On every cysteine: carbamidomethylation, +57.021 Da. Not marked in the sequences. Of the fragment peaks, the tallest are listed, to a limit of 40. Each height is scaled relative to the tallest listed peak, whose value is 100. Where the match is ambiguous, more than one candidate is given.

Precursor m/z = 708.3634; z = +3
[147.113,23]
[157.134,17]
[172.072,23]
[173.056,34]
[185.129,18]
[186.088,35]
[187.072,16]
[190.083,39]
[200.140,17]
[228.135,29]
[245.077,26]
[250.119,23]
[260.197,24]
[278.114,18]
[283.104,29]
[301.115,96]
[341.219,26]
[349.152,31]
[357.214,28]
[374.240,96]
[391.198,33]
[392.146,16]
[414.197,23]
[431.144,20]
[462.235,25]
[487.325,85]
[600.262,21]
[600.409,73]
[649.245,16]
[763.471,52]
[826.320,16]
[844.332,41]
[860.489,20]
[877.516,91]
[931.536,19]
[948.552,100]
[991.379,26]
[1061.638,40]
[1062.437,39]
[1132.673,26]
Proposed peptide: DGQLDADEFALANYLINLK
Reliability: 0.99
Modifications: none; Formula: C95H147N23O32; Monoisotopic mass: 2122.0582 Da; Share of listed intensity explained: 91%; Backbone bonds with an ion: 15 of 18; Precursor neutral mass: 2122.068 Da; Residues whose order the peaks leave open: D1-G2, D5-A6, D7-E8
Peaks accounted for:
m/z 147.113: y1
m/z 157.134: int(AL-CO)
m/z 173.056: b2
m/z 185.129: int(AL)
m/z 186.088: int(GQ)
m/z 187.072: int(DA)
m/z 200.140: int(IN-CO)
m/z 228.135: int(IN)
m/z 245.077: int(DE)
m/z 250.119: int(NY-CO)
m/z 260.197: y2
m/z 278.114: int(NY)
m/z 283.104: b3-H2O
m/z 301.115: b3
m/z 341.219: int(LIN)
m/z 349.152: int(ANY)
m/z 357.214: y3-NH3
m/z 374.240: y3
m/z 391.198: int(NYL)
m/z 392.146: int(DEF)
m/z 414.197: b4
m/z 431.144: int(DADE)
m/z 462.235: int(LANY)
m/z 487.325: y4
m/z 600.262: b6
m/z 600.409: y5
m/z 763.471: y6
m/z 826.320: b8-H2O
m/z 844.332: b8
m/z 860.489: y7-NH3
m/z 877.516: y7
m/z 948.552: y8
m/z 1061.638: y9
m/z 1062.437: b10
m/z 1132.673: y10

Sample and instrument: Proteins were cut into peptides with trypsin. The technique used to fragment the peptides was HCD.